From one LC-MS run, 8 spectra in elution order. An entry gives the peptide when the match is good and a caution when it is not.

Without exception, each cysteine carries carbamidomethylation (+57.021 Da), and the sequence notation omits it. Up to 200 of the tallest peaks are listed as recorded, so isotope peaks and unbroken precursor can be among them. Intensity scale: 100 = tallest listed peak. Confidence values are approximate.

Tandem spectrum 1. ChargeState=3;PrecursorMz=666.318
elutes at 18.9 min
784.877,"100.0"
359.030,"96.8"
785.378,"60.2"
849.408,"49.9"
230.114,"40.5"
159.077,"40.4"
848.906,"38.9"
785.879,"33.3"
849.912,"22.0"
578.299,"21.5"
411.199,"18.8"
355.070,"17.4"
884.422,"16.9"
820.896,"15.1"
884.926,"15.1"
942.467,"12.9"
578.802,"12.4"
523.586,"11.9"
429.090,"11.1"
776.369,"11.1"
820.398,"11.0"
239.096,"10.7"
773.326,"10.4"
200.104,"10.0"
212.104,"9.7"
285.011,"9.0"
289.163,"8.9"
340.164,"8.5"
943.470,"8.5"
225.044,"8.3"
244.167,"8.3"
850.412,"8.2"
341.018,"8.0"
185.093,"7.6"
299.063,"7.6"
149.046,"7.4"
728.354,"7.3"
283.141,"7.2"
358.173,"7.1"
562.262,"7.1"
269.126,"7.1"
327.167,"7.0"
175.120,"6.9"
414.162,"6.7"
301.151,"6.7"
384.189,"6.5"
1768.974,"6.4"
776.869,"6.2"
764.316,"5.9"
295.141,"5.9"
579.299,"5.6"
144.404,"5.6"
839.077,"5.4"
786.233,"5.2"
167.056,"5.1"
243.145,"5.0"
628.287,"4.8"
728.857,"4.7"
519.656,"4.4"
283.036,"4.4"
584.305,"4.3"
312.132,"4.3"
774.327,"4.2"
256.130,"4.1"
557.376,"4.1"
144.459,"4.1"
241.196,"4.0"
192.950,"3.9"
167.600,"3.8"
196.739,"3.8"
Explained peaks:
| m/z | ion |
|---|---|
| 784.877 | y_16++ |
| 785.378 | y_16++ isotope |
| 849.408 | y_18++ isotope |
| 230.114 | b_3+ |
| 159.077 | b_2+ |
| 848.906 | y_18++ |
| 785.879 | y_16++ 2nd isotope |
| 849.912 | y_18++ 2nd isotope |
| 578.299 | y_12++ |
| 411.199 | b_6-H2O+ |
| 884.422 | y_19++ |
| 820.896 | y_17++ isotope |
| 884.926 | y_19++ isotope |
| 942.467 | y_10+ |
| 578.802 | y_12++ isotope |
| 776.369 | y_16-NH3++ |
| 820.398 | y_17++ |
| 200.104 | internal GAA |
| 212.104 | b_3-H2O+ |
| 340.164 | b_5-H2O+ |
| 943.470 | y_10+ isotope |
| 850.412 | y_18++ 3rd isotope |
| 185.093 | internal AP(ox) |
| 728.354 | y_15++ |
| 283.141 | b_4-H2O+ |
| 358.173 | b_5+ |
| 175.120 | y_1+ |
| 414.162 | internal P(ox)GQD |
| 301.151 | b_4+ |
| 776.869 | y_16-NH3++ isotope |
| 579.299 | y_12++ 2nd isotope |
| 728.857 | y_15++ isotope |
Candidates, best first:
  TGAAGAP(ox)GQDGRP(ox)GP(ox)P(ox)GSVGAR	40%

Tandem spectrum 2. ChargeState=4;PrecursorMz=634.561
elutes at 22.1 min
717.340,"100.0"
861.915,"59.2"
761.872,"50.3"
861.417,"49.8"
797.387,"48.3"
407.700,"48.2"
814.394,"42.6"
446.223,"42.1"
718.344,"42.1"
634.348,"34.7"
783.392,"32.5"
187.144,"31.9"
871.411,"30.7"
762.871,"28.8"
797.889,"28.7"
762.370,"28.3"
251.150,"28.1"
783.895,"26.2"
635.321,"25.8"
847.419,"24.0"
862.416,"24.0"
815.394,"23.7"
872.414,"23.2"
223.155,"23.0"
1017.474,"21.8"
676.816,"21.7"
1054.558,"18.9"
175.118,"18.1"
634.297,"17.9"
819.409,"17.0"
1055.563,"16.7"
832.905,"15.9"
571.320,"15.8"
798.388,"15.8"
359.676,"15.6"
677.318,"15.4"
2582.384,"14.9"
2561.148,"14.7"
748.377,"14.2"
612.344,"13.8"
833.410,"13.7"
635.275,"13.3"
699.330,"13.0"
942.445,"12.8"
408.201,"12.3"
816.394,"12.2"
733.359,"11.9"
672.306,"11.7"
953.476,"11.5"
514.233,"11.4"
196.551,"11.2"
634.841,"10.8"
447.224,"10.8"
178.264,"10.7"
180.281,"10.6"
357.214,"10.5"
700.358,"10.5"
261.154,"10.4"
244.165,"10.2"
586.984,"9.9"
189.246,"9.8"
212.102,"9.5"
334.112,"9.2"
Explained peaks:
| m/z | ion |
|---|---|
| 717.340 | y_7+ |
| 861.915 | b_19++ isotope |
| 761.872 | b_16++ |
| 861.417 | b_19++ |
| 797.387 | b_17++ |
| 407.700 | y_8++ |
| 814.394 | y_8+ |
| 446.223 | y_4+ |
| 718.344 | y_7+ isotope |
| 871.411 | y_9+ |
| 762.871 | b_16++ 2nd isotope |
| 797.889 | b_17++ isotope |
| 762.370 | b_16++ isotope |
| 862.416 | b_19++ 2nd isotope |
| 815.394 | y_8+ isotope |
| 872.414 | y_9+ isotope |
| 676.816 | b_14++ |
| 832.905 | b_18++ |
| 798.388 | b_17++ 2nd isotope |
| 677.318 | b_14++ isotope |
| 833.410 | b_18++ isotope |
| 699.330 | y_7-H2O+ |
| 942.445 | y_10+ |
| 408.201 | y_8++ isotope |
| 816.394 | y_8+ 2nd isotope |
| 733.359 | b_15++ |
| 672.306 | b_7+ |
| 514.233 | b_5+ |
| 447.224 | y_4+ isotope |
Candidates, best first:
  GNRGETGPAGRP(ox)GELGAAGPP(ox)GTP(ox)GEK	35%

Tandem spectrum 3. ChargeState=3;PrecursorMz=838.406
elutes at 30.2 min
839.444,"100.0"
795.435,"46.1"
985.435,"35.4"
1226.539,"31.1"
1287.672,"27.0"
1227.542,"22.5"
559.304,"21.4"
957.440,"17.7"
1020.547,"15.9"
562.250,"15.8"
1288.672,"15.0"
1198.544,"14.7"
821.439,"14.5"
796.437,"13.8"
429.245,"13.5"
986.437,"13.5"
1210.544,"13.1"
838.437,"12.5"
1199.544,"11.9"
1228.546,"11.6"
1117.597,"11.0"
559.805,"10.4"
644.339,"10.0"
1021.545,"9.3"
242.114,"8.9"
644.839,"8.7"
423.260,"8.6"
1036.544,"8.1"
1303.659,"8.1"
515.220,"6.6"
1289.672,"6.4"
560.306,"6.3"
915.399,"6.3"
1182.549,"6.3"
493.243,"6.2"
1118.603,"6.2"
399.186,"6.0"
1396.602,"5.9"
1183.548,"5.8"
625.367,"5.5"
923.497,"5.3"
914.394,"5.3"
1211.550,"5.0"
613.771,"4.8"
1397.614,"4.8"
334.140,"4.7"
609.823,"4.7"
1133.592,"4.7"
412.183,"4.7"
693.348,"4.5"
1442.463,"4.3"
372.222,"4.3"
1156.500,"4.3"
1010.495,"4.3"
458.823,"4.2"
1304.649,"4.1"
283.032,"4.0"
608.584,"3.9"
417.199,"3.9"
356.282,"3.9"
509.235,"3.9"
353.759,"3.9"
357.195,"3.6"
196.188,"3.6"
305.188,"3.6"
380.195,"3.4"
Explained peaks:
| m/z | ion |
|---|---|
| 795.435 | y_9+ |
| 985.435 | b_11+ |
| 1226.539 | b_14+ |
| 1287.672 | y_15+ |
| 1227.542 | b_14+ isotope |
| 559.304 | y_13++ |
| 957.440 | a_11+ |
| 1020.547 | y_12+ |
| 1288.672 | y_15+ isotope |
| 1198.544 | a_14+ |
| 796.437 | y_9+ isotope |
| 429.245 | y_5+ |
| 986.437 | b_11+ isotope |
| 1199.544 | a_14+ isotope |
| 1228.546 | b_14+ 2nd isotope |
| 1117.597 | y_13+ |
| 559.805 | y_13++ isotope |
| 644.339 | y_15++ |
| 1021.545 | y_12+ isotope |
| 242.114 | internal GPS |
| 644.839 | y_15++ isotope |
| 515.220 | b_5+ |
| 1289.672 | y_15+ 2nd isotope |
| 560.306 | y_13++ 2nd isotope |
| 493.243 | internal P(ox)GPPGA |
| 1118.603 | y_13+ isotope |
| 1396.602 | b_16+ |
| 625.367 | y_7+ |
| 923.497 | y_11+ |
| 914.394 | b_10+ |
| 613.771 | b_14++ |
| 1397.614 | b_16+ isotope |
| 412.183 | internal P(ox)GAP(ox)G |
| 372.222 | y_4+ |
| 509.235 | internal P(ox)GAP(ox)GP |
Candidates, best first:
  GDRGETGPSGAP(ox)GAP(ox)GPPGAP(ox)GPVGPAGK	35%

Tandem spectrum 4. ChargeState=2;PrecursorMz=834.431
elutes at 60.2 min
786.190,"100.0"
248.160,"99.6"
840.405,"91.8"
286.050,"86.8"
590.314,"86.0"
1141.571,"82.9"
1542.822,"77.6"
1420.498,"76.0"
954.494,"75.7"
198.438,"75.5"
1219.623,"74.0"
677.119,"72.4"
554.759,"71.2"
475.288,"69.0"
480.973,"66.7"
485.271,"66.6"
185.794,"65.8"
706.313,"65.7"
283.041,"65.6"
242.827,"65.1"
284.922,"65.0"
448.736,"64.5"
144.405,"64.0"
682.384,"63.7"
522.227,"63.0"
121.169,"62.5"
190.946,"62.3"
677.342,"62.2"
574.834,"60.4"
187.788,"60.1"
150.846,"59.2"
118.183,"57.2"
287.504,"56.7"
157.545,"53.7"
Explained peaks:
| m/z | ion |
|---|---|
| 248.160 | y_2+ |
| 840.405 | y_7+ |
| 590.314 | y_5+ |
| 1141.571 | y_10+ |
| 475.288 | y_4+ |
| 677.342 | y_6+ |
Candidates, best first:
  LPTQSSTLYSN(deam)NITK	80%

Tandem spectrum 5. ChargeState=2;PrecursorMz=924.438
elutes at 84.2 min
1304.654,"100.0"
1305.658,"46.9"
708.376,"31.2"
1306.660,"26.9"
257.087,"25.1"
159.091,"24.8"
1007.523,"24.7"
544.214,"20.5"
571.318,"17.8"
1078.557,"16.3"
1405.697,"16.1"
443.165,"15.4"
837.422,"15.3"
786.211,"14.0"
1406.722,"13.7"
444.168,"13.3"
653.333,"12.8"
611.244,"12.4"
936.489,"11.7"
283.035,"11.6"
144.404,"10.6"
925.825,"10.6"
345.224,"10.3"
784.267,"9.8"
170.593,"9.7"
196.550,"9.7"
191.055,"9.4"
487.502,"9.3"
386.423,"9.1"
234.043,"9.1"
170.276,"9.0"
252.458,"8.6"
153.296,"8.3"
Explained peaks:
| m/z | ion |
|---|---|
| 1304.654 | y_12+ |
| 1305.658 | y_12+ isotope |
| 708.376 | y_6+ |
| 1306.660 | y_12+ 2nd isotope |
| 257.087 | b_3+ |
| 159.091 | immonium W |
| 1007.523 | y_9+ |
| 544.214 | b_5+ |
| 571.318 | y_5+ |
| 1078.557 | y_10+ |
| 1405.697 | y_13+ |
| 443.165 | b_4+ |
| 837.422 | y_7+ |
| 936.489 | y_8+ |
| 345.224 | y_3+ |
Candidates, best first:
  (fo)-GGNWTPEAAVEHPEAVR	85%

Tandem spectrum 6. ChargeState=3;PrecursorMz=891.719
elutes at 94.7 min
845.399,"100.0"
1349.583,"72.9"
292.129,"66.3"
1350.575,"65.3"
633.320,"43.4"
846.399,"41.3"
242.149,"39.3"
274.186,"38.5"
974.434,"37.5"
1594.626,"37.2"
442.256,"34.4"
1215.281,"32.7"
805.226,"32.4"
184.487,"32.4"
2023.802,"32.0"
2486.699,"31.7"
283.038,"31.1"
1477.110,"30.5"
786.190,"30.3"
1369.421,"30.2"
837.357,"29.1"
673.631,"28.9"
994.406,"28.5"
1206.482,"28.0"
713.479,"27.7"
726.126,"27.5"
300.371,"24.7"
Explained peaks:
| m/z | ion |
|---|---|
| 845.399 | y_7+ |
| 1349.583 | y_11+ |
| 1350.575 | y_11+ isotope |
| 633.320 | y_5+ |
| 846.399 | y_7+ isotope |
| 274.186 | y_2+ |
| 974.434 | y_8+ |
| 2023.802 | b_17-NH3+ |
| 837.357 | b_7+ |
Candidates, best first:
  KN(deam)GNYCVLQMDPDYEPDETEVR	75%
  KNGN(deam)YCVLQMDPDYEPDETEVR	15%

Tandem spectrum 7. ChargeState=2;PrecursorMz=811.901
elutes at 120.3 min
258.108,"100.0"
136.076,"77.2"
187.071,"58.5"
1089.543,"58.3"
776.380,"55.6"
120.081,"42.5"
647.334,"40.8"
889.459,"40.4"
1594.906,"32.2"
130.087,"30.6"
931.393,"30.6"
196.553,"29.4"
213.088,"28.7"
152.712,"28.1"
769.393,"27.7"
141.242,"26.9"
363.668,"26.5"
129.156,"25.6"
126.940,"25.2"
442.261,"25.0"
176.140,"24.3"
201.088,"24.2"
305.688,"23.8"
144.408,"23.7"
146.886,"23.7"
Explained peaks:
| m/z | ion |
|---|---|
| 258.108 | b_3+ |
| 136.076 | immonium Y |
| 187.071 | b_2+ |
| 1089.543 | y_10+ |
| 776.380 | y_7+ |
| 647.334 | y_6+ |
| 889.459 | y_8+ |
| 130.087 | y_1-NH3+ |
| 201.088 | internal AE |
Candidates, best first:
  DAAYLAELETLDNGK	90%

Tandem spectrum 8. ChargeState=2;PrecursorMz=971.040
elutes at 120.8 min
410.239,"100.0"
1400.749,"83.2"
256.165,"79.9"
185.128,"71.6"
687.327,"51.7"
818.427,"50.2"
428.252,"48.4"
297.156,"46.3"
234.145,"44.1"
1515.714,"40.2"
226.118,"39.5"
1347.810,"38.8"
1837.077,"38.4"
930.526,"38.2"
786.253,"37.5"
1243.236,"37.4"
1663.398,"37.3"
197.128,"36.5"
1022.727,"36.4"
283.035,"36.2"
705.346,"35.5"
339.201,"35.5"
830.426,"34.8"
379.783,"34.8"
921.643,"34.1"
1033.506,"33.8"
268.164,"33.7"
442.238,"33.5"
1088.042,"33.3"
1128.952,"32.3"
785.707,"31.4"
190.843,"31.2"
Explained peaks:
| m/z | ion |
|---|---|
| 410.239 | b_5-H2O+ |
| 1400.749 | y_13+ |
| 256.165 | b_3+ |
| 185.128 | b_2+ |
| 687.327 | y_6-H2O+ |
| 818.427 | y_7+ |
| 428.252 | b_5+ |
| 234.145 | y_2+ |
| 705.346 | y_6+ |
Candidates, best first:
  IAAATIGNANILLQIDN(deam)SK	85%

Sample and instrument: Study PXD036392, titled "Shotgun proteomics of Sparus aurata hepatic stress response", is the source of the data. Derived from Sparus aurata. Digest: trypsin. Data were collected on Q Exactive.